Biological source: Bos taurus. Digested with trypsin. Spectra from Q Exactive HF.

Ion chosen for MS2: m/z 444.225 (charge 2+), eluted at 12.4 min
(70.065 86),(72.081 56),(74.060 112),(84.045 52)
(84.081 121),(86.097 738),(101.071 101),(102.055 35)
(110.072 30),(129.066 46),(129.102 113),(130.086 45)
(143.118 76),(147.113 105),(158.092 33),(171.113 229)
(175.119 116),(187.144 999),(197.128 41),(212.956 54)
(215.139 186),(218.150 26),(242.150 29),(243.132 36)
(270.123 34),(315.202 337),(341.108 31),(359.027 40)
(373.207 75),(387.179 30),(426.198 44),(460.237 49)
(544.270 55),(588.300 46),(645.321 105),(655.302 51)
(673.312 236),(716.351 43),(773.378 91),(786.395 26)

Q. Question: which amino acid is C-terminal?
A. That is lysine (K).

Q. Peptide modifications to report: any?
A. Nope.

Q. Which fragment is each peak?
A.
- y1+, 147.11
- y2+, 218.15
- y3+, 315.20
- y5+, 544.27
- y6+, 673.31
- y7+, 786.40
- b2+, 215.14
- y1-H2O+, 129.10
- y1-NH3+, 130.09
- y6-H2O+, 655.30
- b2-H2O+, 197.13
- a1+, 74.06
- a2+, 187.14
- int(LE), 243.13
- imm(P), 70.07
- imm(E-H2O), 84.05
- imm(K-NH3), 84.08
- imm(L/I), 86.10
- imm(E), 102.06

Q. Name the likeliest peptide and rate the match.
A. TLENDPAK
Match confidence: good, 90%
Likely co-fragmented peptide: LGAGGASPEK (2+, m/z 443.73): b2+ 171.11, b3+ 242.15, y3+ 373.21, y4+ 460.24, y6+ 588.30, y7+ 645.32, y8+ 716.35, y9+ 773.38